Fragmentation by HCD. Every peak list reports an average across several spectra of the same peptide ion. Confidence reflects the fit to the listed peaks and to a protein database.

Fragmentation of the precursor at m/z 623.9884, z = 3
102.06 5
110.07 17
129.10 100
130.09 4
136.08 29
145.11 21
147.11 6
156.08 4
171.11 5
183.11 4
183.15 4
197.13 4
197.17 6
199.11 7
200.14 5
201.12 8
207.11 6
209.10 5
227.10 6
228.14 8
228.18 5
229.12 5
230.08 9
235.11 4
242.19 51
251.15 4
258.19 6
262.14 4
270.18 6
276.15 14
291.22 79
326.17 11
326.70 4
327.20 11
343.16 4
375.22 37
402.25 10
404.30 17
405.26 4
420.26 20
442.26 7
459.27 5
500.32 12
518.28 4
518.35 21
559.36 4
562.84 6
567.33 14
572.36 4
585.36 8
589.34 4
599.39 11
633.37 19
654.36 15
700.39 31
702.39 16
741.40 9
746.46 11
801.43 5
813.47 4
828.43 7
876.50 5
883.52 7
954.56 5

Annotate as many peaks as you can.
291.22 -> y1 +K[iTRAQ4plex], 420.26 -> y2 +E, 567.33 -> y3 +F, 654.36 -> y4 +S, 741.40 -> y5 +S, 828.43 -> y6 +S, 276.15 -> b1 +[iTRAQ4plex]-M, 375.22 -> b2 +V, 585.36 -> b4 +PL, 700.39 -> b5 +D, 813.47 -> b6 +L, 402.25 -> y2-H2O, 326.17 -> int(PLD), 343.16 -> int(DLN), 102.06 -> imm(E), 145.11 -> whole tag

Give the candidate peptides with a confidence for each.
1) [iTRAQ4plex]-MVPLDLNDSSSFEK[iTRAQ4plex]	very high, 99%